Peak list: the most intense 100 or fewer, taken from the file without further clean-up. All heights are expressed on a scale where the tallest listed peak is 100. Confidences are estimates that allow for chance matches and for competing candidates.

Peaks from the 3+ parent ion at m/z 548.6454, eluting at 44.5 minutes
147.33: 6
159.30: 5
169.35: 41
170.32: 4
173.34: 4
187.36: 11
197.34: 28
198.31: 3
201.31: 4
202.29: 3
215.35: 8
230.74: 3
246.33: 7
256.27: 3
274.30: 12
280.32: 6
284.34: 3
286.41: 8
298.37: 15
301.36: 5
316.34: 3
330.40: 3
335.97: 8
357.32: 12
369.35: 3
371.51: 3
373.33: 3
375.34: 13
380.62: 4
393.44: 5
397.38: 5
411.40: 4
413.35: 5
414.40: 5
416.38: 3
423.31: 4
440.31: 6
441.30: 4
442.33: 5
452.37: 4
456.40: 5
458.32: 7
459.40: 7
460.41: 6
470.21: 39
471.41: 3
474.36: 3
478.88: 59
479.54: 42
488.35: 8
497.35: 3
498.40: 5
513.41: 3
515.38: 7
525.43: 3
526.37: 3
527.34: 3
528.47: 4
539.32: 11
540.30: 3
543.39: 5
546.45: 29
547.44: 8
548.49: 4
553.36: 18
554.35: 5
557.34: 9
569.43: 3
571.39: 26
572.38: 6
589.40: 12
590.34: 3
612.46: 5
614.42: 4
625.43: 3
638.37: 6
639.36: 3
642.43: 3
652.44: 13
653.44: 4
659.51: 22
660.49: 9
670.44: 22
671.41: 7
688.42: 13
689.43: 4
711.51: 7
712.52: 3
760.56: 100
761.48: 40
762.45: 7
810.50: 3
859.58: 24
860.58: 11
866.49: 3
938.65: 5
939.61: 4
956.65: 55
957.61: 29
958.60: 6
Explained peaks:
| m/z | ion |
|---|---|
| 546.45 | y5+ |
| 659.51 | y6+ +L |
| 760.56 | y7+ +T |
| 859.58 | y8+ +V |
| 956.65 | y9+ +P |
| 478.88 | y9++ |
| 375.34 | b4+ |
| 488.35 | b5+ +I |
| 589.40 | b6+ +T |
| 688.42 | b7+ +V |
| 357.32 | b4-H2O+ |
| 571.39 | b6-H2O+ |
| 670.44 | b7-H2O+ |
| 547.44 | y5+ isotope |
| 572.38 | b6-H2O+ isotope |
| 590.34 | b6+ isotope |
| 671.41 | b7-H2O+ isotope |
| 689.43 | b7+ isotope |
| 761.48 | y7+ isotope |
| 860.58 | y8+ isotope |
| 957.61 | y9+ isotope |
Putative IDs:
1) TGDTITVPVTLSNVVK (0.99)
Modified residues: none | Chemical formula: C72H126N18O25 | Monoisotopic mass: 1642.9142 Da | Matched intensity: 48% | Bond coverage: 8 of 15 | Protein: Cellulosome anchoring protein cohesin region (Ccel_0728, B8I7V0) | Taxon: Ruminiclostridium cellulolyticum | Neutral mass: 1642.914 Da | Order not shown by the fragments: T1-T4, S12-K16

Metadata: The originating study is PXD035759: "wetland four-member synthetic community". Conditions of this sample: organism: Ruminiclostridium cellulolyticum + Desulfovibrio vulgaris + Methanospirillum hungatei + Methanosaeta concilii; strain: H10 + Hildenborough + JF-1 + GP6; material: cells (quad-culture cell pellet); medium: modified VM medium with 10 g/L cellulose. Peptides were generated by digestion with trypsin. MS/MS on LTQ Orbitrap Elite, fragmentation by HCD. MS2 resolution: low (0.5 m/z tolerance).